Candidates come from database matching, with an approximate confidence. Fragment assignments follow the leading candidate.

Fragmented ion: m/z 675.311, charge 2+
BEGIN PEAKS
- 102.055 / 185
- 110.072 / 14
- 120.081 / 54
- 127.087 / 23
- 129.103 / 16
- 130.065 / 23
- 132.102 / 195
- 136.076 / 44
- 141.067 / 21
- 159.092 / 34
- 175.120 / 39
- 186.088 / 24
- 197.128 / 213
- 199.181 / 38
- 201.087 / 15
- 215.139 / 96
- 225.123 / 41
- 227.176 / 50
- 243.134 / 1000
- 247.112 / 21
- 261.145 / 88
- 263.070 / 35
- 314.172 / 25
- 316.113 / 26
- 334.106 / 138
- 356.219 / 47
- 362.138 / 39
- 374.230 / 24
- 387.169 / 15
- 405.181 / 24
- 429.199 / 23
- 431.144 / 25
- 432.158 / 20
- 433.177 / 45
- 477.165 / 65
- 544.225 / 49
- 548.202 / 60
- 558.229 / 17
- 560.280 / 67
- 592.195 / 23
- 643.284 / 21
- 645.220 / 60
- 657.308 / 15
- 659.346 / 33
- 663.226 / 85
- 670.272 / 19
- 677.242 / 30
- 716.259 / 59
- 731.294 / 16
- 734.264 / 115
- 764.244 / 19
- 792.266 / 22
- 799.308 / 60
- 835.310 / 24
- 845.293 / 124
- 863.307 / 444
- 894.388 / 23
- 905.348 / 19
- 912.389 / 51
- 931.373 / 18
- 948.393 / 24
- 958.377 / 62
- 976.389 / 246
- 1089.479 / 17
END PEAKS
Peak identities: 102.055 [Imm-E], 132.102 [y1], 199.181 [int LL-CO], 201.087 [int AE], 227.176 [int LL], 243.134 [y2-H2O], 247.112 [int M[Oxidation]V], 261.145 [y2], 263.070 [int DM[Oxidation]], 314.172 [int AEL], 316.113 [int DAE], 334.106 [b3], 356.219 [y3-H2O], 362.138 [int DM[Oxidation]V], 374.230 [y3], 405.181 [a4], 429.199 [int DAEL], 431.144 [int DDAE], 433.177 [b4], 477.165 [int DM[Oxidation]VD], 548.202 [b5], 645.220 [b6-H2O], 663.226 [b6], 670.272 [b7-CH4SO], 716.259 [b7-H2O], 734.264 [b7], 799.308 [b8-CH4SO], 835.310 [a8], 845.293 [b8-H2O], 863.307 [b8], 912.389 [b9-CH4SO], 948.393 [a9], 958.377 [b9-H2O], 976.389 [b9], 1089.479 [b10]
Top hit: ADM[Oxidation]VDDAELLEL (0.99)
Calculated mass: 1348.6068 Da; Share of listed intensity explained: 77%; Backbone bonds with an ion: 9 of 11; Protein's organism: Pseudomonas aeruginosa; Neutral mass: 1348.607 Da; Cleavage: one end was not made by the enzyme; Order taken from the database: A1-M3

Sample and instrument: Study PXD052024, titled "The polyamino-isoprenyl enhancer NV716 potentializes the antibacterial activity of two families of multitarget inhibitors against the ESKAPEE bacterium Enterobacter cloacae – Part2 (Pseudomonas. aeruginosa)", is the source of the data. The sample is from Pseudomonas aeruginosa BWHPSA046. Recorded for this sample: strain: PAO1; material: total cell lysate; extract: streptavidin enrichment of desthiobiotin-clicked proteins. The peptides come from proteins digested with trypsin. Spectrometer: Q Exactive Plus. The peak lists were processed by MaxQuant, which moves fragments of known charge to their 1+ m/z.